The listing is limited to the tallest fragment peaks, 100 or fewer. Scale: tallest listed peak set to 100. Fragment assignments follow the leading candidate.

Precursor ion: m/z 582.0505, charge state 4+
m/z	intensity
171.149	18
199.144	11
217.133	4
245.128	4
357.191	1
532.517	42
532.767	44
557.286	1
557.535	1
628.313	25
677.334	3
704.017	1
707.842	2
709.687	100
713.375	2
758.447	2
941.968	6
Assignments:
- a2, 171.149
- b2, 199.144
- internal PF-CO, 217.133
- internal PF, 245.128
- y5(2+), 357.191
- y17(4+), 532.517
- y17(4+) 13C, 532.767
- y18(4+), 557.286
- y18(4+) 13C, 557.535
- y15(3+), 628.313
- y16(3+), 677.334
- y17(3+), 709.687
- y5, 713.375
- y15(2+), 941.968
Top candidate: VVPFPSIKNESNYHPFFFR, 0.60
Observed mass: 2324.173 Da

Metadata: For these spectra the fragmentation method was HCD. Sample: chemically synthesised peptides.